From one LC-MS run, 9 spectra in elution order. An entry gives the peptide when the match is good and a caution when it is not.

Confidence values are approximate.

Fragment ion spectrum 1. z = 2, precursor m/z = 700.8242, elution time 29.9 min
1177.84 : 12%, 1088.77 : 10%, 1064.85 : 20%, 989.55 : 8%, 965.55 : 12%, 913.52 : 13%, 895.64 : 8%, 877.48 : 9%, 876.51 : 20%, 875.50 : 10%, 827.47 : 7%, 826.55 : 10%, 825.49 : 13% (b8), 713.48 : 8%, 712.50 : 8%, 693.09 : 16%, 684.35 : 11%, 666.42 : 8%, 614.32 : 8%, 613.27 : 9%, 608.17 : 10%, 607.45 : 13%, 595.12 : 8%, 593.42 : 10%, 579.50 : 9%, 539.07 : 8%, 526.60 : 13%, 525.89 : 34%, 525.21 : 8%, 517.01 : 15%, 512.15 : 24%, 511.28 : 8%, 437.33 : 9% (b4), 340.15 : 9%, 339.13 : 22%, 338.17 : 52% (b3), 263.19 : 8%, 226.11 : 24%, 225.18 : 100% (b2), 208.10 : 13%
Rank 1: SHIVTGDDSHYVA
How sure: 0.98
Formula: C60H89N17O22
Observed mass: 1399.634 Da

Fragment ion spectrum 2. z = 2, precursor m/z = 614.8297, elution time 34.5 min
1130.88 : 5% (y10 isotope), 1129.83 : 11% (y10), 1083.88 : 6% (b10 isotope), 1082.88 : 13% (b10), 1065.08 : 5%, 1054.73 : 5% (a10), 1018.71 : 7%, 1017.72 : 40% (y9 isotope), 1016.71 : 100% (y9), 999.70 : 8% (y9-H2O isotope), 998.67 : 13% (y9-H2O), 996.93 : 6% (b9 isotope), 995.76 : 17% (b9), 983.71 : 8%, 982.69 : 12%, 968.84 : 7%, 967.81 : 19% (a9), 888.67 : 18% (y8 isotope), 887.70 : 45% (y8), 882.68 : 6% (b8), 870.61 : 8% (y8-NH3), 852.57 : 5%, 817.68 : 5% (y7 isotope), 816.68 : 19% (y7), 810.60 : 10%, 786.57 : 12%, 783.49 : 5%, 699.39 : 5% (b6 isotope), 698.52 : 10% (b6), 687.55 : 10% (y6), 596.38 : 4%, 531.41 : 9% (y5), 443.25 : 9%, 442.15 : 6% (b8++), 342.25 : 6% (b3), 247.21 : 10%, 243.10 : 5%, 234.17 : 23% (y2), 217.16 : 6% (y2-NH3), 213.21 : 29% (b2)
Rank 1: VLEAERPSISQ
How sure: 0.99
Formula: C52H89N15O19
Observed mass: 1227.645 Da

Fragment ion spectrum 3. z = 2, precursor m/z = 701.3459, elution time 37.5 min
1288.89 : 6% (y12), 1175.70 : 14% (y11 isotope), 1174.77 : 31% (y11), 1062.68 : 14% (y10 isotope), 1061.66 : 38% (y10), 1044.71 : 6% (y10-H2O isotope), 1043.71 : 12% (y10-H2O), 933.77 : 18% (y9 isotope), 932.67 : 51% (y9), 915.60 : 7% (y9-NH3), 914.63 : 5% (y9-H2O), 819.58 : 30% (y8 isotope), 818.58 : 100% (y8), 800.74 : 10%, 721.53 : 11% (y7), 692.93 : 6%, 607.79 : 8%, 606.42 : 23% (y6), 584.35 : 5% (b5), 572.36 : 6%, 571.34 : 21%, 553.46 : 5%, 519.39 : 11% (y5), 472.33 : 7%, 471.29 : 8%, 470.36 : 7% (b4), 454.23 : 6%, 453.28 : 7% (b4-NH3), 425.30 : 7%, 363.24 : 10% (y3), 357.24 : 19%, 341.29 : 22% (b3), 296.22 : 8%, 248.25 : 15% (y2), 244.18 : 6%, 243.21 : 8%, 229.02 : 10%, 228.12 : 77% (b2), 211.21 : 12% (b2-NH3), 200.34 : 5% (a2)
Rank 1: INLENPDSGVDTK
How sure: 0.99
Formula: C58H96N16O24
Observed mass: 1400.677 Da

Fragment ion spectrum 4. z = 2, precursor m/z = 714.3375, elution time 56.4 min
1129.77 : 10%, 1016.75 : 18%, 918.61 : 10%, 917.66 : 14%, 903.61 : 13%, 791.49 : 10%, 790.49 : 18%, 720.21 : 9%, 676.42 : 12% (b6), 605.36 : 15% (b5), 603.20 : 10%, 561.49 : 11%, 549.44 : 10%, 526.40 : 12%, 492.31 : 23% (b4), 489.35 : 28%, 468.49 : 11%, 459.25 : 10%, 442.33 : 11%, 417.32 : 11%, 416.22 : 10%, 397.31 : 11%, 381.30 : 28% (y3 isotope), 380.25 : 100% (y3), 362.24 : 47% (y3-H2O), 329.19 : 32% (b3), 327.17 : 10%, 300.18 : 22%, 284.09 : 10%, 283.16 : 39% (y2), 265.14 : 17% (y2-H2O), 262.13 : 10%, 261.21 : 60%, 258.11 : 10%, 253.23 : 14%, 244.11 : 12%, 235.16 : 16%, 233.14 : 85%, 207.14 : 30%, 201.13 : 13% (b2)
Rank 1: AEQYLADSGIPYT
How sure: 0.99
Formula: C64H94N14O23
Observed mass: 1426.660 Da

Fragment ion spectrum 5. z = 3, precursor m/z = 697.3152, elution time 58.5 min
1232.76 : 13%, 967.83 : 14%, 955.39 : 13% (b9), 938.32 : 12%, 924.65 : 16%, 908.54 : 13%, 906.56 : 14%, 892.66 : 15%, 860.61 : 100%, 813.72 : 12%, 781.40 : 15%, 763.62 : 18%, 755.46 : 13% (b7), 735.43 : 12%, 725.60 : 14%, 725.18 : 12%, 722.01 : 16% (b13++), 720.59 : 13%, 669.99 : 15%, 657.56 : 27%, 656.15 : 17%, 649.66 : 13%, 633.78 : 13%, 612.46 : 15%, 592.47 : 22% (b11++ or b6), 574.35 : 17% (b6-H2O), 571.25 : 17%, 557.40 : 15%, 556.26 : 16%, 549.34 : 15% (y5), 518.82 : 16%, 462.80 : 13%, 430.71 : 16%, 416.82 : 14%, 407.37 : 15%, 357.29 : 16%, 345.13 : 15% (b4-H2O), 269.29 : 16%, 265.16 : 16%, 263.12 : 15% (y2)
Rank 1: M(+15.99)GGTTQYTVNNQMVNATLM
How sure: 0.85
Alternative assignments: none of these - 0.15
Formula: C85H140N24O31S3
Observed mass: 2088.924 Da

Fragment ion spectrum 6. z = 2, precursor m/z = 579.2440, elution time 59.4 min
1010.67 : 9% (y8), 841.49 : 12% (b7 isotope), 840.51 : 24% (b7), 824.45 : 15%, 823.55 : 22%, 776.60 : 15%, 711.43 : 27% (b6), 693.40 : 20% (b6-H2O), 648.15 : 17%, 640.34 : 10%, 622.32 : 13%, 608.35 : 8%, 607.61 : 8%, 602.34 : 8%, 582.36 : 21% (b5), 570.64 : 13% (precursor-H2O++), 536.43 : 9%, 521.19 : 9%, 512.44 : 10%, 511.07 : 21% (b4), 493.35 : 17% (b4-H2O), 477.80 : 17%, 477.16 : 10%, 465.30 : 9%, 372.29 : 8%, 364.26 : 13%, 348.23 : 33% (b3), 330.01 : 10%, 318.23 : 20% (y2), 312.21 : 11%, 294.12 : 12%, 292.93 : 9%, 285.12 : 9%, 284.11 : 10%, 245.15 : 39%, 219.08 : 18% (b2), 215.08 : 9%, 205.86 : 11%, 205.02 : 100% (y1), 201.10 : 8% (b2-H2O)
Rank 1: M(+15.99)AEYAEELW
How sure: 0.99
Formula: C52H72N10O18S
Observed mass: 1156.473 Da

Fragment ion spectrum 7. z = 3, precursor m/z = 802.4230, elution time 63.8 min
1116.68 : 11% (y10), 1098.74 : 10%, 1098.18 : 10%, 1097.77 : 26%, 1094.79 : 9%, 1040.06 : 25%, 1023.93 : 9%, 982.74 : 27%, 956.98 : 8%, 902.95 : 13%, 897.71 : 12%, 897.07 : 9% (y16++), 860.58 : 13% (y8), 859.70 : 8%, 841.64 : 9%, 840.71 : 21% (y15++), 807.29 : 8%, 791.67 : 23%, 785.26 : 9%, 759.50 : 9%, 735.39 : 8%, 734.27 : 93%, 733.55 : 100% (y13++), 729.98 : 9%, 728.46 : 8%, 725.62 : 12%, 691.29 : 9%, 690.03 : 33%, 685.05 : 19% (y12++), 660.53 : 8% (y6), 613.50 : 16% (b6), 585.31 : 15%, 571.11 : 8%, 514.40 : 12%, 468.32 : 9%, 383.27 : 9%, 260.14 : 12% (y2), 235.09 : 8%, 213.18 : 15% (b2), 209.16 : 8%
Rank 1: VLDN(+0.98)GLLVDPHDQQSISEALLK
How sure: 0.80
Alternative assignments: none of these - 0.20
Observed mass: 2404.247 Da

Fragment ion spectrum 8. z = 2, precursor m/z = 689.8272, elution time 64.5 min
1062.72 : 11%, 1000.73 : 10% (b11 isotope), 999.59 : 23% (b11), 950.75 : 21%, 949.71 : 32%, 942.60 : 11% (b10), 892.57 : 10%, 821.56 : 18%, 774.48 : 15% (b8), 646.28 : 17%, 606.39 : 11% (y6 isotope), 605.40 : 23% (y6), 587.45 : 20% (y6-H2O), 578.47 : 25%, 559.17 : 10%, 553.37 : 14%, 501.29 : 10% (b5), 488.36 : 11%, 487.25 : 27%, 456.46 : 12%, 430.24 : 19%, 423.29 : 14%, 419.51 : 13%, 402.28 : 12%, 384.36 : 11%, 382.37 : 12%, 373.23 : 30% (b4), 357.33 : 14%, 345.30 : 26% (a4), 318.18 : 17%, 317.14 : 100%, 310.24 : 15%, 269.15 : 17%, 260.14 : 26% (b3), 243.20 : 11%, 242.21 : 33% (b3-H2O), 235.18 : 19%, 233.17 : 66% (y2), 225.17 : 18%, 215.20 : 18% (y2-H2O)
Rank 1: DSGLQTGDPAGFTL
How sure: 0.99
Formula: C59H91N15O23
Observed mass: 1377.640 Da

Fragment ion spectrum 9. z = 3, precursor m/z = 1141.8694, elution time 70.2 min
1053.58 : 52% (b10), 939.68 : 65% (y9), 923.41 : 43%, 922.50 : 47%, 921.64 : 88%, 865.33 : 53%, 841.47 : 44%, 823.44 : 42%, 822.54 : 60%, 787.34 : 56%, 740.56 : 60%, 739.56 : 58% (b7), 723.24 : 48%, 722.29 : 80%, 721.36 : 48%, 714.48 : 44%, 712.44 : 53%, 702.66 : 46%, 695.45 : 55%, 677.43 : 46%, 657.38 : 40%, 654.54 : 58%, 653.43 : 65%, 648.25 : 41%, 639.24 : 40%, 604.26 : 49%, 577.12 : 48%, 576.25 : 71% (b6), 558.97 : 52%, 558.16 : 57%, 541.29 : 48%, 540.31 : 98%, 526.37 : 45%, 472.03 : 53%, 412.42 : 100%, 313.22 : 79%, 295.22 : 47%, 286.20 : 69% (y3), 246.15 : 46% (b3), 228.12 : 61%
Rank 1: MGGTTQYTVNNQMVNATLM(+15.99)NIADNPTNVQLPG
How sure: 0.35
Alternative assignments: MGGTTQYTVNNQM(+15.99)VNATLMNIADNPTNVQLPG - 0.25; none of these - 0.40
Same sequence; the site is what is uncertain.
Observed mass: 3422.586 Da

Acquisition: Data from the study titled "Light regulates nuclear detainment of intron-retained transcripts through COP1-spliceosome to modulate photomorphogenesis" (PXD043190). Sample organism: Arabidopsis thaliana. Sample details: genotype: DCS4 overexpression (Flag tag); treatment: immunoprecipitation bait DCS4 (Flag tag). Enzyme used for proteolysis: trypsin. The spectra come from Orbitrap Fusion, and fragmentation was by HCD. MS2 resolution: low (0.5 m/z tolerance).